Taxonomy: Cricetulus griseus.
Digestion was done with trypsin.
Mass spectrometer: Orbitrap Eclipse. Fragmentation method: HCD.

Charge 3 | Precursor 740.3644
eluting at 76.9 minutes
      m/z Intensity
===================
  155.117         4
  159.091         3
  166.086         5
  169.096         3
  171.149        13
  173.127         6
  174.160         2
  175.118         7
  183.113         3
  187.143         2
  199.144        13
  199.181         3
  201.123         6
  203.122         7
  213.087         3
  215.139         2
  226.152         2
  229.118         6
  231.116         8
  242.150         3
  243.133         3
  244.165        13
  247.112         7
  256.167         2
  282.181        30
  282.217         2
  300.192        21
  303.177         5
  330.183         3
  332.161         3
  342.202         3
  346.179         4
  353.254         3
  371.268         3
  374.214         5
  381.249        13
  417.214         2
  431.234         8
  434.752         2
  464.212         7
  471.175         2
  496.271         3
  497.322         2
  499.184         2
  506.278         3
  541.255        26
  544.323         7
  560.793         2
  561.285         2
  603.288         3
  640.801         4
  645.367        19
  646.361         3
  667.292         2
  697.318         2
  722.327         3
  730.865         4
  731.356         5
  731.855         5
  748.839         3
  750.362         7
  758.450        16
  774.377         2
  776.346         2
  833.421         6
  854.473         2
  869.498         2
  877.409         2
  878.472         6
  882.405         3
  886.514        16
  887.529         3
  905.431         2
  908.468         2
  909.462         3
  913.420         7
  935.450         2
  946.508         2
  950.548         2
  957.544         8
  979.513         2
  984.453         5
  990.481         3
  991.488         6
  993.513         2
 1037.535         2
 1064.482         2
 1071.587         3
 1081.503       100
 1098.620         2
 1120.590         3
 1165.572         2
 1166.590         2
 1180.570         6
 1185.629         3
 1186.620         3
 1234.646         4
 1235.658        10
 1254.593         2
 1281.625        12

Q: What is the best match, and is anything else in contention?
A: VM[+15.9949]VATQQEMNNAQLTLQQR, 90% / VMVATQQEM[+15.9949]NNAQLTLQQR, 10%

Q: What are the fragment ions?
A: 175.118 = y1+ | 303.177 = y2+ | 431.234 = y3+ | 544.323 = y4+ | 645.367 = y5+ | 758.450 = y6+ | 886.514 = y7+ | 957.544 = y8+ | 1071.587 = y9+ | 1185.629 = y10+ | 247.112 = b2+ | 346.179 = b3+ | 417.214 = b4+ | 774.377 = b7+ | 434.752 = y7-H2O++ | 183.113 = b2-CH4SO+ | 282.181 = b3-CH4SO+

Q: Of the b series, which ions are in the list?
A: b2, b3, b4 and b7.